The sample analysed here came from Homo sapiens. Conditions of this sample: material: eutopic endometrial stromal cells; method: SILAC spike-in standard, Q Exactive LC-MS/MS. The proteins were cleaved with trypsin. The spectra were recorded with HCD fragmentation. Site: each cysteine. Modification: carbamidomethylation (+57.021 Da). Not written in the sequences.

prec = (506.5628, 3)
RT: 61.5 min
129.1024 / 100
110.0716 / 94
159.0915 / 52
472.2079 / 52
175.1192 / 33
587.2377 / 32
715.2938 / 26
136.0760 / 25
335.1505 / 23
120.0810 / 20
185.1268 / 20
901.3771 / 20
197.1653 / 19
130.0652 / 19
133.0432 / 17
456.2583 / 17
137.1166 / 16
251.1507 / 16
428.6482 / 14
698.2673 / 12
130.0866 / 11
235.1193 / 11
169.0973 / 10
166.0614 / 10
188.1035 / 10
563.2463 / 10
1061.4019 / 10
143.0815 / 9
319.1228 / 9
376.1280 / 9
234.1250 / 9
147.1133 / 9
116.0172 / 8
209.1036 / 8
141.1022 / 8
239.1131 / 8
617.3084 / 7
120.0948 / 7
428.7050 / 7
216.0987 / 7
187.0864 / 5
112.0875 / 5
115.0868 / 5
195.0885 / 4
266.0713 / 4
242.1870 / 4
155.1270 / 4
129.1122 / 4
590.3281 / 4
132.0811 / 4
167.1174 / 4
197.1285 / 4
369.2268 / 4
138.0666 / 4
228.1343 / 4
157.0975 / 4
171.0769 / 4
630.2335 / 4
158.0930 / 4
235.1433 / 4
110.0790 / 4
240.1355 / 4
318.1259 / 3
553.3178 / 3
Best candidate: KINTCWQDHCR
Match confidence: 0.99
PTMs: only the fixed ones
Elemental formula: C62H96N22O19S2
Calculated monoisotopic mass: 1516.6664 Da
Mass error: +0.1 ppm
Bonds covered: 8 of 10
From protein: Cullin-4A (CUL4A, Q13619)
Observed mass: 1516.667 Da
What each peak is: Imm-H = 110.0716, Imm-R-17 = 112.0875, Imm-R = 129.1122, Imm-C(cam) = 133.0432, y1-17 = 158.0930, Imm-W = 159.0915, y1 = 175.1192, internal NT-28 = 188.1035, internal NT = 216.0987, internal IN = 228.1343, b2 = 242.1870, y2-17 = 318.1259, y2 = 335.1505, internal NTC = 376.1280, y3 = 472.2079, y4 = 587.2377, b5 = 617.3084, y9-17^2+ = 630.2335, y5-17 = 698.2673, y5 = 715.2938, y6 = 901.3771, y7 = 1061.4019